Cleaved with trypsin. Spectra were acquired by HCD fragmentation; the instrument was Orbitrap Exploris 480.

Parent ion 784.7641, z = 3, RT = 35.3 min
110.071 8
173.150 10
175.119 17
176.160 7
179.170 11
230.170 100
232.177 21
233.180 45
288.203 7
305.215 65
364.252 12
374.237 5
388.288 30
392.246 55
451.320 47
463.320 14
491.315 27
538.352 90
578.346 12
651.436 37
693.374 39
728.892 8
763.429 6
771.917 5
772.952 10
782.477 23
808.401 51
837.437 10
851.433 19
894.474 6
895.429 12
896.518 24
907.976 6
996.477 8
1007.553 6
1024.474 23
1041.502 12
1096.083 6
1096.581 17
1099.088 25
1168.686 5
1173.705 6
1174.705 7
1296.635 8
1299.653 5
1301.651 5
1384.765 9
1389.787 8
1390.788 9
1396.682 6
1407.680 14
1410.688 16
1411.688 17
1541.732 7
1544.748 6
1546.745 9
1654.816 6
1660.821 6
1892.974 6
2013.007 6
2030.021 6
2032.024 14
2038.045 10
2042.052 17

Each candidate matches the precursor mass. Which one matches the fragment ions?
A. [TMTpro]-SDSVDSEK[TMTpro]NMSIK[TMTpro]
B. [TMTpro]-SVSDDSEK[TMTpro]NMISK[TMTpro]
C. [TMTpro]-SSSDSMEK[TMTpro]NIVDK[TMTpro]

Which one? B, [TMTpro]-SVSDDSEK[TMTpro]NMISK[TMTpro].

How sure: 99%
Matched peaks: whole tag = 305.215 | a1+ = 364.252 | b1+ = 392.246 | y1+ = 451.320 | a2+ = 463.320 | b2+ = 491.315 | y2+ = 538.352 | b3+ = 578.346 | y3+ = 651.436 | b4+ = 693.374 | b8++ = 728.892 | int SEK[TMTpro]N = 763.429 | y8++ = 772.952 | y4+ = 782.477 | b5+ = 808.401 | b10++ = 851.433 | b6+ = 895.429 | y5+ = 896.518 | b11++ = 907.976 | a7+ = 996.477 | b7+ = 1024.474